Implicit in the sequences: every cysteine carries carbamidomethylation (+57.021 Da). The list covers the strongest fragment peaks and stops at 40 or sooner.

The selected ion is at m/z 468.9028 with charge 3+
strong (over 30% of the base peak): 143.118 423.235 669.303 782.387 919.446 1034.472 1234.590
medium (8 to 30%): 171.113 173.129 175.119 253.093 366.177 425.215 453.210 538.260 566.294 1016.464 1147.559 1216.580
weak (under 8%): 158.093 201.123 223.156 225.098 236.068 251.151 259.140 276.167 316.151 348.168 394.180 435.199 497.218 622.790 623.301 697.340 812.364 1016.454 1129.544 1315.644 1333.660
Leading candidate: AVSLDHIMDFTR
P(correct): 0.99
Modifications: none
Chemical formula: C61H97N17O19S
Theoretical neutral mass: 1403.6867 Da
Cleavages seen: 11 of 11
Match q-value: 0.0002
Order not fixed by the main ion series: none
Fragment ions:
1234.590  y10
669.303  y5
782.387  y6
143.118  a2
919.446  y7
1034.472  y8
423.235  y3
453.210  int. SLDH
173.129  int. SL-CO
171.113  b2
253.093  int. DH
538.260  y4
425.215  b8-H2O++
1216.580  y10-H2O
366.177  int. LDH
1147.559  y9
1016.464  y8-H2O
175.119  y1
1333.660  y11
225.098  int. DH-CO
201.123  int. SL
223.156  int. HI-CO
251.151  int. HI
1315.644  y11-H2O
259.140  y2-NH3
276.167  y2
316.151  int. SLD
1129.544  b10
497.218  int. DHIM
158.093  y1-NH3

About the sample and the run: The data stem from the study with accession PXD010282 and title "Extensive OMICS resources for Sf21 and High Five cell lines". The study's record names Spodoptera frugiperda and Trichoplusia ni. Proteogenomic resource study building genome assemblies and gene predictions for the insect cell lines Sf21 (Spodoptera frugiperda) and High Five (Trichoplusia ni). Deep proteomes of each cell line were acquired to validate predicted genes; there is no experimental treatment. Recorded for this sample: strain: High Five; material: cells; extract: tryptic peptides, high pH reversed-phase prefractionated; method: MaxQuant Andromeda peak list, HCD FTMS. Proteolysis was carried out with trypsin. The software merged each recognised isotope cluster into one peak at charge 1.